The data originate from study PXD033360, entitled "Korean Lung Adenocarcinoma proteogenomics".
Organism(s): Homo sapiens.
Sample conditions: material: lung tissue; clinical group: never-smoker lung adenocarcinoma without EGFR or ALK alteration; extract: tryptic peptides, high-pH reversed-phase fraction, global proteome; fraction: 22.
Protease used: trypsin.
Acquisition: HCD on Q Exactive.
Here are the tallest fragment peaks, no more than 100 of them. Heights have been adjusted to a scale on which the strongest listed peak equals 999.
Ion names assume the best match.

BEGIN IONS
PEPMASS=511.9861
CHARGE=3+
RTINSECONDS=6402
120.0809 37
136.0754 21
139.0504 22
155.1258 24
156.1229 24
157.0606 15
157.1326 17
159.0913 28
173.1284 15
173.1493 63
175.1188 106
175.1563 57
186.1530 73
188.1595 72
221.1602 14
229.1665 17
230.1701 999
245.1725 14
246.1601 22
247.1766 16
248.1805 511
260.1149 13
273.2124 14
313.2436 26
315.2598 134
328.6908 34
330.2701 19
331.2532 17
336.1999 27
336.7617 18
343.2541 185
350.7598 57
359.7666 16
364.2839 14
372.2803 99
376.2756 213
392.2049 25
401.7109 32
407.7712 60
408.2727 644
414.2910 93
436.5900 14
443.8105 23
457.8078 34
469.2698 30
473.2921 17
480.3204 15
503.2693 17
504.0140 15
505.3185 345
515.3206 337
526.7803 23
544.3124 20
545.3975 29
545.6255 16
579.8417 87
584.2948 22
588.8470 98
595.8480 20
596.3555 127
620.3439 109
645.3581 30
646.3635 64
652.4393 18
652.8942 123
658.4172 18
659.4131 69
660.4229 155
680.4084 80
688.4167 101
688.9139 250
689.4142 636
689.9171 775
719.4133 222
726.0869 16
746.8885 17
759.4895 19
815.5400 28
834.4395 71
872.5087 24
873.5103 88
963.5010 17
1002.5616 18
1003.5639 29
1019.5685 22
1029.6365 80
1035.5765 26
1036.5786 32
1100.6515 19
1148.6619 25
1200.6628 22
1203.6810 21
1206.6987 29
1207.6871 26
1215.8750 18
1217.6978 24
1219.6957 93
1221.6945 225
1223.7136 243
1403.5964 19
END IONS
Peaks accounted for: y1 376.2756, y2 505.3185, y3 620.3439, y4 719.4133, y5 834.4395, y6^2 596.3555, b1 343.2541, b2^2 350.7598, b3 815.5400, b3^2 408.2727, b4^2 457.8078, b5 1029.6365, b5^2 515.3206, b6^2 579.8417, a1 315.2598, whole tag 230.1701
ID: [TMT6plex]-IK[TMT6plex]DVDEK[TMT6plex] (firm, 99%)
PTMs: a TMT 6/10/11-plex tag on the N-terminus, a TMT 6/10/11-plex tag on K2 and a TMT 6/10/11-plex tag on K7
Chemical formula: C60[13C]12H123N12[15N]3O20
Calculated monoisotopic mass: 1532.9382 Da
Error: -1.2 ppm
Explained intensity: 40%
Bond coverage: 6 of 6
Protein: Serine protease HTRA1 (HTRA1, Q92743)
Location: 242-248
Protein's organism: Homo sapiens